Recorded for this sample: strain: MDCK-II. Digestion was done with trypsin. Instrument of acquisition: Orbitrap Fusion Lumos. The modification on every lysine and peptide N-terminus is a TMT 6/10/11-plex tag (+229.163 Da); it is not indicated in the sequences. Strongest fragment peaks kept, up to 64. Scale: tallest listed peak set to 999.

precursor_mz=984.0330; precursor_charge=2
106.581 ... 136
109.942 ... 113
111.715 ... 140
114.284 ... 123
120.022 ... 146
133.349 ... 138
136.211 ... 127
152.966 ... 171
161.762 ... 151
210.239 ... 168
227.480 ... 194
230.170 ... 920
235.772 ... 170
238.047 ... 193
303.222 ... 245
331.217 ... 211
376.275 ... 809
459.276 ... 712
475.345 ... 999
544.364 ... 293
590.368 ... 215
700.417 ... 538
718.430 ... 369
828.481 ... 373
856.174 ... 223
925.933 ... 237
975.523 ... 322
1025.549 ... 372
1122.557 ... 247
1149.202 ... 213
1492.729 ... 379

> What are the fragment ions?
230.170 = intact tag, 303.222 = a1, 331.217 = b1, 376.275 = y1, 459.276 = b2, 475.345 = y2, 544.364 = a3, 590.368 = y3, 700.417 = b4, 718.430 = y4, 828.481 = b5, 975.523 = p-NH3^2, 1025.549 = y7, 1122.557 = y8-NH3, 1492.729 = b11

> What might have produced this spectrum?
1. TQLQQNSGYQDVK	near certain, 99%

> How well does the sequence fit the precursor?
From the calculated m/z, 984.0336, an error of -0.6 ppm follows.